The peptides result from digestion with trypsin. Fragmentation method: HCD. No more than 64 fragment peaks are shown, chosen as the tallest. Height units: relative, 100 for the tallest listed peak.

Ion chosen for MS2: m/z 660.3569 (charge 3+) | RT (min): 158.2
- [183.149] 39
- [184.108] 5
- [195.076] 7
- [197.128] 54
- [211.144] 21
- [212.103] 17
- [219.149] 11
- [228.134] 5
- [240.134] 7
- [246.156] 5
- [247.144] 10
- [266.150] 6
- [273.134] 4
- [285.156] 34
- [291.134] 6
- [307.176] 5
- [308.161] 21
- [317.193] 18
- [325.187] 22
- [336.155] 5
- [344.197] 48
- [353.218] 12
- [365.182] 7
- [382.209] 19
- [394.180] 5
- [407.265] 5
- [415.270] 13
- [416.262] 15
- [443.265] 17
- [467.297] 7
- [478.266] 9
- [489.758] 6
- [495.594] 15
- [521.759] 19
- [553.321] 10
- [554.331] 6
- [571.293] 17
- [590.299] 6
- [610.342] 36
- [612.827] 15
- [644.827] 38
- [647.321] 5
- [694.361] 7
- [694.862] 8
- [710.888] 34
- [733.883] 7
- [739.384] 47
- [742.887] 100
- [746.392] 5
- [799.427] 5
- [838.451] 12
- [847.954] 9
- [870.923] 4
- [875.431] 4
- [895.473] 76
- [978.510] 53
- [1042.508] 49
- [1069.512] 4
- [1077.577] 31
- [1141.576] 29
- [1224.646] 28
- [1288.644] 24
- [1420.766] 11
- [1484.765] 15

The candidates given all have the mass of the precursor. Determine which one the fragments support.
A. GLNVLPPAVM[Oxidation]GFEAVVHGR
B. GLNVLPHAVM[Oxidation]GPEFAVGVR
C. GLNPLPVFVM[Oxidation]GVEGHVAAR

Answer: C (GLNPLPVFVM[Oxidation]GVEGHVAAR). Matched b and y ions: 4 for A, 2 for B and 21 for C.

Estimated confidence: confident, 99%
Assigned peaks: y2+ = 246.156, y3+ = 317.193, y4+ = 416.262, y5+ = 553.321, y6+ = 610.342, y7+ = 739.384, y8+ = 838.451, y9+ = 895.473, y10+ = 1042.508, y10++ = 521.759, y11+ = 1141.576, y11++ = 571.293, y12+ = 1288.644, y12++ = 644.827, y13++ = 694.361, y14+ = 1484.765, y14++ = 742.887, y15++ = 799.427, y16++ = 847.954, b3+ = 285.156, b4+ = 382.209, y10-CH4SO+ = 978.510, y10-CH4SO++ = 489.758, y11-CH4SO+ = 1077.577, y12-CH4SO+ = 1224.646, y12-CH4SO++ = 612.827, y14-CH4SO+ = 1420.766, y14-CH4SO++ = 710.888, y14-H2O++ = 733.883, b4-NH3+ = 365.182, b5-NH3+ = 478.266, PL-CO internal = 183.149, NP-CO internal = 184.108, PV internal = 197.128, PL internal = 211.144, NP internal = 212.103, VF-CO internal = 219.149, LN internal = 228.134, VF internal = 247.144, LNP internal = 325.187, PVF internal = 344.197, FVM[Oxidation] internal = 394.180, PLPV internal = 407.265, PVFV internal = 443.265, PLPVF internal = 554.331, PVFVM[Oxidation] internal = 590.299, PVFVM[Oxidation]G internal = 647.321, y13++ 13C = 694.862